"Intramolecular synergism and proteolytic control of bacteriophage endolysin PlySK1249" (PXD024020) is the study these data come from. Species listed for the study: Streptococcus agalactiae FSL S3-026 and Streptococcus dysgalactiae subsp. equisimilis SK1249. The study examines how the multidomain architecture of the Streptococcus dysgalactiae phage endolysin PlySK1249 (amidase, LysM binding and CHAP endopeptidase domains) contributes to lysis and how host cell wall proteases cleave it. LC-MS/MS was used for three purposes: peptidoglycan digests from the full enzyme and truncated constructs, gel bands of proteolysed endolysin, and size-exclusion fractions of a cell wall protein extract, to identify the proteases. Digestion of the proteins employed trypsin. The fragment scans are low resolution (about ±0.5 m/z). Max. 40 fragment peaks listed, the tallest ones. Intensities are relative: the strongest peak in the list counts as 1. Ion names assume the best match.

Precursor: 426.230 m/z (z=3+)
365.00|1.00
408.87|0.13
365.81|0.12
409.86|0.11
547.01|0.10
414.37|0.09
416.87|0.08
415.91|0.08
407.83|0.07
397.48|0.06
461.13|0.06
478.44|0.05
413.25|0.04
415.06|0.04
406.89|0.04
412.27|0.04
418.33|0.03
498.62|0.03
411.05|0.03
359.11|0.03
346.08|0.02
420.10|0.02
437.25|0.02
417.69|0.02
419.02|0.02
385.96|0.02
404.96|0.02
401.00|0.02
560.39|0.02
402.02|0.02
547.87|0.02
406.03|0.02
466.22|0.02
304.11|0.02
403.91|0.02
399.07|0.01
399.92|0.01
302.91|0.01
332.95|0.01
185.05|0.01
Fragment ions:
346.08,y3
461.13,y4
414.37,y8^2
478.44,y9^2
547.01,y10^2
365.00,y10^3
408.87,b8^2
Best match: SPHKPGIVDGNR [very high]
PTMs: none
Share of listed intensity explained: 56%
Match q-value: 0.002
Protein match: Phage protein (NCTC9828_01438, A0AB74H5K4)
Protein positions: 108-119
Species: Streptococcus agalactiae
Peptide ends: one end was not made by the enzyme